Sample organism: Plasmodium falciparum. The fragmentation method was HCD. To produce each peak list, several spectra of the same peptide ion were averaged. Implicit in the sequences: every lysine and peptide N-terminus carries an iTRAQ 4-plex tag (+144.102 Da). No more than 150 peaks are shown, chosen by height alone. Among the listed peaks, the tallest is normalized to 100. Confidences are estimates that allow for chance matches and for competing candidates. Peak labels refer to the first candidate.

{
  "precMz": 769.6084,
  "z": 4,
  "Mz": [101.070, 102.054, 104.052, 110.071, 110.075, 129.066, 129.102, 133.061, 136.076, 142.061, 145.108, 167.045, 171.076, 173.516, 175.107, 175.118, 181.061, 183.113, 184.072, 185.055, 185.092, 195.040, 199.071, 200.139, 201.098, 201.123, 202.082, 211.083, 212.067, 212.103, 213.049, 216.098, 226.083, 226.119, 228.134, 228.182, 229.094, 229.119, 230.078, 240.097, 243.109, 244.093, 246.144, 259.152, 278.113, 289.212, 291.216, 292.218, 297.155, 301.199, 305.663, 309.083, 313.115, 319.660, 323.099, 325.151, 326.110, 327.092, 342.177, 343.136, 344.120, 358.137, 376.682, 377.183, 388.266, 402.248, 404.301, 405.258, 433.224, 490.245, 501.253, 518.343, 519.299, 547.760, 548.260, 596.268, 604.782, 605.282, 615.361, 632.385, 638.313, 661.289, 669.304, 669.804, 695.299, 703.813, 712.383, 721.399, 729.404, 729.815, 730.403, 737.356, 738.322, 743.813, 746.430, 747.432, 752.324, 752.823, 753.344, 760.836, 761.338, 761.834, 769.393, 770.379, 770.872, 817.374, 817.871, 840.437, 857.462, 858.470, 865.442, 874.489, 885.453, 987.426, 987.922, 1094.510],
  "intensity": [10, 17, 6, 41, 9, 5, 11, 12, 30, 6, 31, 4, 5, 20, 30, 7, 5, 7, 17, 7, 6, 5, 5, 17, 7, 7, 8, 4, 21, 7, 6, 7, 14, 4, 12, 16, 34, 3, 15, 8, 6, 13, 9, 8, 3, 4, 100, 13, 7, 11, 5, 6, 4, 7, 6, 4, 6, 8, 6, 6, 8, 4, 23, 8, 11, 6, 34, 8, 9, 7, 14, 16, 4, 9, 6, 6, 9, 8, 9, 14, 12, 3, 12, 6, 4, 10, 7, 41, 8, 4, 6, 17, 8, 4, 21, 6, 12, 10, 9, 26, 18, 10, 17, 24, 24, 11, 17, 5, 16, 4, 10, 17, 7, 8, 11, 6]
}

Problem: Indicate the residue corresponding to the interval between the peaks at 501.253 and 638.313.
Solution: The difference is 137.060, which corresponds to histidine (H), residue mass 137.059.

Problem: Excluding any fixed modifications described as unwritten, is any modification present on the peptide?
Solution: Yes, it has phosphorylation on S11.

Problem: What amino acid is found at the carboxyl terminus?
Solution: The residue is lysine (K).

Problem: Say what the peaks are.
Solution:
291.216  y1
404.301  y2
518.343  y3
632.385  y4
746.430  y5
874.489  y6
729.404  y11++
259.152  b1
501.253  b3
638.313  b4
319.660  b4++
376.682  b5++
865.442  b6
433.224  b6++
490.245  b7++
1094.510  b8
547.760  b8++
604.782  b9++
669.304  b10++
615.361  y4-NH3
857.462  y6-NH3
885.453  y14-H3PO4++
596.268  b9-NH3++
703.813  b11-H3PO4++
760.836  b12-H3PO4++
817.374  b13-H3PO4++
342.177  int(NLN)
343.136  int(NNN)
344.120  int(NDN)
358.137  int(ENN)
101.070  imm. Q
102.054  imm. E
110.071  imm. H
145.108  whole tag
292.218  y1 isotope
377.183  b5++ isotope
548.260  b8++ isotope
605.282  b9++ isotope
669.804  b10++ isotope
747.432  y5 isotope
761.338  b12-H3PO4++ isotope
761.834  b12-H3PO4++ 2nd isotope
817.871  b13-H3PO4++ isotope
858.470  y6-NH3 isotope

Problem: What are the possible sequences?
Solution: NNQHNLNDNES[+79.9663]NLENNIQNNNIK
Assignment confidence: high

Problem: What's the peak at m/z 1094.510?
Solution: That's b8 at m/z 1094.510, in other words the first 8 residues (NNQHNLND), charge 1+.

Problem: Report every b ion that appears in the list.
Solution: b1, b3, b4, b5, b6, b7, b8, b9 and b10.

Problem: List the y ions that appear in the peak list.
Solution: y1, y2, y3, y4, y5, y6 and y11.